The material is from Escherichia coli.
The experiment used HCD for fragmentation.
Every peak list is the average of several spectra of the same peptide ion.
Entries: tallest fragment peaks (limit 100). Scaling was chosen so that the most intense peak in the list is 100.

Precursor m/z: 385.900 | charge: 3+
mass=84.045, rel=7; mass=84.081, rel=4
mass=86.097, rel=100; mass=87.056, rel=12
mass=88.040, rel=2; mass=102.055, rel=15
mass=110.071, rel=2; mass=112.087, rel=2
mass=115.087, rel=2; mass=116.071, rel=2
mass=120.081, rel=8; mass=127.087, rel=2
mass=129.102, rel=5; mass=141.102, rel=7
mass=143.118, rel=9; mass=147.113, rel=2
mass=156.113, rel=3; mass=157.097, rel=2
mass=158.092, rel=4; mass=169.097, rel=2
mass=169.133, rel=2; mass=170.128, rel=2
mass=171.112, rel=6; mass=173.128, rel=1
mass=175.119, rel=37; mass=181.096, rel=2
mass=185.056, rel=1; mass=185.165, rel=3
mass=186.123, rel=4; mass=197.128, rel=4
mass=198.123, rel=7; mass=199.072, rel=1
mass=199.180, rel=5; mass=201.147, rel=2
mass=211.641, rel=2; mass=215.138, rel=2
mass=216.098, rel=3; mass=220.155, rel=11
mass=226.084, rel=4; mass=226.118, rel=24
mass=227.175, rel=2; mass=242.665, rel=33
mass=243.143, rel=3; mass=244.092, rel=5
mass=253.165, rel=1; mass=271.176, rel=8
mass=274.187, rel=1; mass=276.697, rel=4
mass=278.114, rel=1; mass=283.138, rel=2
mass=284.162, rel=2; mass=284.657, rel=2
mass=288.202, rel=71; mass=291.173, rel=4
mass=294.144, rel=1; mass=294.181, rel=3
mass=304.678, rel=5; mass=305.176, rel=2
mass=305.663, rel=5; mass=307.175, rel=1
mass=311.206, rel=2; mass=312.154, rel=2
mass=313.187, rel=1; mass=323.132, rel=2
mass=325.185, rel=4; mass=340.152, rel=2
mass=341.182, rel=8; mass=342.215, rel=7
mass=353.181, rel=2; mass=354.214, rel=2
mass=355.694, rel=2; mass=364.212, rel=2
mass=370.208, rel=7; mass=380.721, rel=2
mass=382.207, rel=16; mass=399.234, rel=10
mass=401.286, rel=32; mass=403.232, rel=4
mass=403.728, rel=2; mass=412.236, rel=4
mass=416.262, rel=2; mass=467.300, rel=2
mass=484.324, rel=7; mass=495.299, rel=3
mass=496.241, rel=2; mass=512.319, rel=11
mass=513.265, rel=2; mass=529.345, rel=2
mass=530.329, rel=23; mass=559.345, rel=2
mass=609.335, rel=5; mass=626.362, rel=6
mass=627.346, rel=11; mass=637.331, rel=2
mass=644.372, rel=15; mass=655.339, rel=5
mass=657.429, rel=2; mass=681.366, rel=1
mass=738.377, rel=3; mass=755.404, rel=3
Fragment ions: 175.119 y1 +R, 288.202 y2 +L, 401.286 y3 +L, 201.147 y3 2+, 530.329 y4 +E, 644.372 y5 +N, 243.143 b2 +(+57.02)-GK, 342.215 b3 +V, 399.234 b4 +G, 512.319 b5 +I, 626.362 b6 +N, 755.404 b7 +E, 158.092 y1-NH3, 271.176 y2-NH3, 627.346 y5-NH3, 226.118 b2-NH3, 325.185 b3-NH3, 382.207 b4-NH3, 609.335 b6-NH3, 304.678 b6-H2O 2+, 738.377 b7-NH3, 87.056 a1, 484.324 a5, 129.102 internal-VG-CO, 143.118 internal-GI-CO, 157.097 internal-VG, 171.112 internal-GI, 199.180 internal-LL-CO, 216.098 internal-NE-CO, 226.084 internal-NE-H2O, 227.175 internal-LL, 244.092 internal-NE, 84.045 imm E-H2O, 84.081 imm K-NH3, 86.097 imm L/I, 102.055 imm E, 112.087 imm R-NH3, 305.176 b6-H2O 2+ 13C
Likeliest peptide: (+57.02)-GKVGINELLR 0.95; GK(+57.02)VGINELLR 0.05
Positional isomers that this scan does not fully resolve.
PTMs: carbamidomethylation on the N-terminus
Elemental formula: C50H90N16O15
Intensity explained: 71%
Protein match: 2,3,4,5-tetrahydropyridine-2,6-dicarboxylate N-succinyltransferase (dapD, P0A9D8)
Protein positions: 262-271
Species: Escherichia coli
Order not shown by the fragments: G1-K2